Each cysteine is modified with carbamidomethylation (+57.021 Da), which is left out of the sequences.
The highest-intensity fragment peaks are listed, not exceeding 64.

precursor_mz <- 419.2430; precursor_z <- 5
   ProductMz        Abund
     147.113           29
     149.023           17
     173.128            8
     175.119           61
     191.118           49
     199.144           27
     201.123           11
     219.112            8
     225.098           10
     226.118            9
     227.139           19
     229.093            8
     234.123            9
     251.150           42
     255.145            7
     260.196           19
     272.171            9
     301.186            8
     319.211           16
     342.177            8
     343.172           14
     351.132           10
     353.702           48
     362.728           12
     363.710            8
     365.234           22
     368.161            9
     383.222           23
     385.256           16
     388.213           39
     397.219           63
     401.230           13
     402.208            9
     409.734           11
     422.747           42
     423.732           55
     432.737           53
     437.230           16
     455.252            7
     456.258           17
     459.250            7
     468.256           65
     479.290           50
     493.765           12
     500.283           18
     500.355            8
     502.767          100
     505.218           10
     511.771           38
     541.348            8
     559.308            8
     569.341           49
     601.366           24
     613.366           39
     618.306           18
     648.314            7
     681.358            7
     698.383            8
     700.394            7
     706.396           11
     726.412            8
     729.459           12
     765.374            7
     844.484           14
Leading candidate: RADLIHSAASLLDKNNLLK [almost certain]
Mods: none
Monoisotopic mass: 2091.1800 Da
Mass error: -0.7 ppm
Share of listed intensity explained: 64%
Bond coverage: 14 of 18
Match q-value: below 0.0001
Source protein: U5 small nuclear ribonucleoprotein 200 kDa helicase (NEMVEDRAFT_v1g158557, A7RH22)
Measured neutral mass: 2091.179 Da
What each peak is:
147.11  y1
260.20  y2
601.37  y5
301.19  y5²⁺
729.46  y6
365.23  y6²⁺
844.48  y7
422.75  y7²⁺
479.29  y8²⁺
343.17  b3
456.26  b4
569.34  b5
706.40  b6
353.70  b6²⁺
397.22  b7²⁺
432.74  b8²⁺
468.26  b9²⁺
511.77  b10²⁺
455.25  b13³⁺
388.21  b7-H2O²⁺
423.73  b8-H2O²⁺
459.25  b9-H2O²⁺
502.77  b10-H2O²⁺
559.31  b11-H2O²⁺
541.35  a5
173.13  SL-CO internal
201.12  SL internal
225.10  HS internal
229.09  NN internal
251.15  IH internal
342.18  NNL internal

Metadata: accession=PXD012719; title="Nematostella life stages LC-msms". The sample is from Nematostella vectensis. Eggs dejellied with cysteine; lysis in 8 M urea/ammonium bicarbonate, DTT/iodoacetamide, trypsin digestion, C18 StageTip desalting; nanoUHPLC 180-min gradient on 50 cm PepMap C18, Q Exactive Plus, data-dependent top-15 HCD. Protease: trypsin. Fragmentation type: HCD.